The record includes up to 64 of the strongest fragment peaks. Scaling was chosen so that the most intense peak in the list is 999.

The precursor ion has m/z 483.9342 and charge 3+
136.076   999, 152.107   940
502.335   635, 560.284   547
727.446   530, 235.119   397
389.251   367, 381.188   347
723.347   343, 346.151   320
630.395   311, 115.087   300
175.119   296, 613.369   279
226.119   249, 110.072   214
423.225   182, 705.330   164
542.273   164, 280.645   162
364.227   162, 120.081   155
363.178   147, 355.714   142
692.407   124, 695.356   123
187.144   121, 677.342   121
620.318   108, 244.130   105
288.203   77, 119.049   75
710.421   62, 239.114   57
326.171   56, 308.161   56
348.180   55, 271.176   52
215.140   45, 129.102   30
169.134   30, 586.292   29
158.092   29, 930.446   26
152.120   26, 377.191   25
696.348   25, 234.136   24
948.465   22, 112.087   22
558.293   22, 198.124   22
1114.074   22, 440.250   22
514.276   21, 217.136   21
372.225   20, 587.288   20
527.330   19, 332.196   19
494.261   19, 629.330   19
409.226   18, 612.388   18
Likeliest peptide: HPEK(cr)YPQLTIR
Chance of being right: 99%
Mods: crotonylation on K4
Calculated mass: 1448.7776 Da
Bond coverage: 8 of 10
Organism: Escherichia coli
Interpreted peaks: 175.119 -> y(1) +R, 288.203 -> y(2) +I, 389.251 -> y(3) +T, 502.335 -> y(4) +L, 630.395 -> y(5) +Q, 727.446 -> y(6) +P, 364.227 -> y(6)++, 235.119 -> b(2) +HP, 560.284 -> b(4) +EK(cr), 280.645 -> b(4)++, 723.347 -> b(5) +Y, 948.465 -> b(7) +PQ, 158.092 -> y(1)-NH3, 271.176 -> y(2)-NH3, 372.225 -> y(3)-NH3, 612.388 -> y(5)-H2O, 613.369 -> y(5)-NH3, 710.421 -> y(6)-NH3, 355.714 -> y(6)-NH3++, 346.151 -> b(3)-H2O, 542.273 -> b(4)-H2O, 705.330 -> b(5)-H2O, 930.446 -> b(7)-H2O, 629.330 -> b(10)-H2O++, 695.356 -> a(5), 187.144 -> int(LT-CO), 198.124 -> int(PQ-CO), 215.140 -> int(LT), 226.119 -> int(PQ), 308.161 -> int(EK(cr)-H2O), 326.171 -> int(EK(cr)), 423.225 -> int(PEK(cr)), 440.250 -> int(PQLT), 110.072 -> imm H, 112.087 -> imm R-NH3, 136.076 -> imm Y

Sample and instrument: Organism: Escherichia coli. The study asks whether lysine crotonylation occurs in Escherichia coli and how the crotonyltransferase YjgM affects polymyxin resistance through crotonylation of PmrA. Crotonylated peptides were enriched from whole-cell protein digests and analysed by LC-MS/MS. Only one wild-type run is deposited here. Whole-cell protein digested with trypsin; crotonyl-lysine peptides enriched with anti-crotonyl resin; nanoLC on a 15 cm C18 column with a 40 min gradient; NSI Q Exactive Plus MS/MS. Conditions of this sample: material: whole-cell protein; genotype: wild type; extract: crotonyl-lysine peptide enrichment. Digestion: trypsin. Fragmentation mode: HCD.